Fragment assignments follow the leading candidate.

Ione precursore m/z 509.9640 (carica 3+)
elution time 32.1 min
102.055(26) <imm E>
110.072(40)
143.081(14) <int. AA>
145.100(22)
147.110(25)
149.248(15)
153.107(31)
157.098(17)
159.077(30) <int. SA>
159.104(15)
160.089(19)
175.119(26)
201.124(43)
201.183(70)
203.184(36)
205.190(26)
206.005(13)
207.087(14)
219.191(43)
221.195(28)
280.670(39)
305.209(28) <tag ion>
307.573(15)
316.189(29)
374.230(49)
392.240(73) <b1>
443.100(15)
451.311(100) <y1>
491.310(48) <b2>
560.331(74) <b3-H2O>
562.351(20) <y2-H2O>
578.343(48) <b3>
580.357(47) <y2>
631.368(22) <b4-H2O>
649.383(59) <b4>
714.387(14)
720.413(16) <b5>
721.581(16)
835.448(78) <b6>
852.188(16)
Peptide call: (+304.21)-SVSAADLEK(+304.21)
Confidence in the match: 99%
Modifications: an iTRAQ 8-plex tag on the N-terminus and an iTRAQ 8-plex tag on K9 | Calculated mass: 1526.8765 Da | Explained intensity: 50% | Organism: Capra hircus | Precursor neutral mass: 1526.870 Da

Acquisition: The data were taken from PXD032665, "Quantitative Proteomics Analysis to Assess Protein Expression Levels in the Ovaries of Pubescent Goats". Species sampled: Capra hircus. Sample details: strain: Anhui white goat; material: ovary; itraq mix: prepubertal and pubertal ovaries. Protease: trypsin. Spectrometer: Q Exactive HF.